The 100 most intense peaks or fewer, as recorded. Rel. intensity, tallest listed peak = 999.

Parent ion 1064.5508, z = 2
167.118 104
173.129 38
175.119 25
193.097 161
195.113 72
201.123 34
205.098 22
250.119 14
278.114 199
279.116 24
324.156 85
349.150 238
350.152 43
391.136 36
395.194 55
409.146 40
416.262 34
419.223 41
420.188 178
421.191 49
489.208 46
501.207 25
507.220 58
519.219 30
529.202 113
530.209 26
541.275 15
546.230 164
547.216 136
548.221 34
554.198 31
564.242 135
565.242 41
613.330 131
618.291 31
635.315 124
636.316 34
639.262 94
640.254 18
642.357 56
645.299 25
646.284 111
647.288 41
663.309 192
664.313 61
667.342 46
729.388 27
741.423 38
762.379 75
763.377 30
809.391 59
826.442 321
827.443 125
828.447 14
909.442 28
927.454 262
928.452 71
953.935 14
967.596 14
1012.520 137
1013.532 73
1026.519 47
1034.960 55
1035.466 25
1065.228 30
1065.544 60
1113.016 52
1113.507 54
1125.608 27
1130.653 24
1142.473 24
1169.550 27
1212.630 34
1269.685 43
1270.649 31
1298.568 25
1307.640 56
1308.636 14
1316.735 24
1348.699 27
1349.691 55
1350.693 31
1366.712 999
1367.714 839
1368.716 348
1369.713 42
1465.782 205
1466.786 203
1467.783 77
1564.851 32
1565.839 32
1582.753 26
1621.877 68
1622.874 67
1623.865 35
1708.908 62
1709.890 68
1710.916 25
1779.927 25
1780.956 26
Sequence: [+57.0215]-YGAASGVVPGSLWPSPEQLR [70%]; something else [30%]
Marked peaks: 175.12 -> y1, 416.26 -> y3, 642.36 -> y5, 729.39 -> y6, 826.44 -> y7, 1012.52 -> y8, 1125.61 -> y9, 1212.63 -> y10, 1366.71 -> y12, 1465.78 -> y13, 1564.85 -> y14, 1621.88 -> y15, 1708.91 -> y16, 1779.93 -> y17, 278.11 -> b2, 349.15 -> b3, 420.19 -> b4, 507.22 -> b5, 564.24 -> b6, 663.31 -> b7, 762.38 -> b8, 1348.70 -> y12-H2O, 1349.69 -> y12-NH3, 489.21 -> b5-H2O, 546.23 -> b6-H2O, 645.30 -> b7-H2O, 193.10 -> a1, 250.12 -> a2, 635.32 -> a7, 173.13 -> internal SL-CO, 201.12 -> internal SL, 541.28 -> internal PGSLW, 279.12 -> b2 isotope, 350.15 -> b3 isotope, 421.19 -> b4 isotope, 565.24 -> b6 isotope, 636.32 -> a7 isotope, 664.31 -> b7 isotope, 763.38 -> b8 isotope, 827.44 -> y7 isotope, 828.45 -> y7 2nd isotope, 1013.53 -> y8 isotope, 1350.69 -> y12-NH3 isotope, 1367.71 -> y12 isotope, 1368.72 -> y12 2nd isotope, 1369.71 -> y12 3rd isotope, 1466.79 -> y13 isotope, 1467.78 -> y13 2nd isotope, 1622.87 -> y15 isotope, 1623.87 -> y15 2nd isotope

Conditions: The sample was prepared from Homo sapiens. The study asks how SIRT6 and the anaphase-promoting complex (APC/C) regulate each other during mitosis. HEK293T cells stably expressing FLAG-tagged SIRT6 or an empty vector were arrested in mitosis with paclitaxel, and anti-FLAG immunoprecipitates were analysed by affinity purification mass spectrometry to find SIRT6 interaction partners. Recorded for this sample: strain: HEK293T; material: cells; treatment: paclitaxel (mitotic arrest); time: mitosis; medium: DMEM with 10% fetal bovine serum; extract: anti-FLAG immunoprecipitation, in-gel digest. The protease here was trypsin. Instrument used: Q Exactive HF. Fragmentation used: HCD.